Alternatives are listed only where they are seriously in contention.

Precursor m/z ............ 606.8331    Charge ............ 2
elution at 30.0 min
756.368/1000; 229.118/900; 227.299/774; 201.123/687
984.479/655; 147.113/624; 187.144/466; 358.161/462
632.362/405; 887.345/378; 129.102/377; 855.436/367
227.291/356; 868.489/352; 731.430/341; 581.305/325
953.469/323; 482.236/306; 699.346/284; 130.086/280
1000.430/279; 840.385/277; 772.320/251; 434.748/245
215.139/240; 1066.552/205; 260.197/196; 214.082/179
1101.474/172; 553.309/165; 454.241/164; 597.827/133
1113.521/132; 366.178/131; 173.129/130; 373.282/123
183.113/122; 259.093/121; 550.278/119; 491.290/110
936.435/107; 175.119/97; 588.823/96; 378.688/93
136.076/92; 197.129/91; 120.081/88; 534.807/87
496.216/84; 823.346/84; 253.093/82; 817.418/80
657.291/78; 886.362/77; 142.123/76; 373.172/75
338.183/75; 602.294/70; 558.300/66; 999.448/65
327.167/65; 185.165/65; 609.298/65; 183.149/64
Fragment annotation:
- 147.113: y1 +K
- 260.197: y2 +L
- 373.282: y3 +L
- 632.362: y6 +GSD
- 731.430: y7 +V
- 868.489: y8 +H
- 434.748: y8++
- 491.290: y9++ +L
- 534.807: y10++ +S
- 482.236: b5
- 581.305: b6 +V
- 840.385: b9 +GSD
- 953.469: b10 +L
- 1066.552: b11 +L
- 129.102: y1-H2O
- 130.086: y1-NH3
- 214.082: b3-H2O
- 327.167: b4-H2O
- 454.241: a5
- 553.309: a6
- 597.827: p-H2O++
- 373.172: internal-GSDL
Putative peptide: GSSLHVGSDLLK (confident)
Modifications: none
Error: +0.5 ppm
Intensity explained: 36%
Cleavages seen: 8 of 11
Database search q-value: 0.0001
Species: Homo sapiens
Neutral mass: 1211.652 Da
Residues whose order the peaks leave open: G1-S2, G7-D9
Probable second peptide in the scan: VEEVGPYTYR/2 at m/z 606.80, with y1 175.119, b2 229.118, y2 338.183, b3 358.161, y4 602.294, y5 699.346, y6 756.368, y7 855.436, y8 984.479, y9 1113.521

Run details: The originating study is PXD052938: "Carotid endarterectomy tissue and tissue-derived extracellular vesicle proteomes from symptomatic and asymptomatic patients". The sample is from Homo sapiens. Digested with trypsin. Fragmentation was carried out by HCD, with Orbitrap Exploris 480 as the instrument.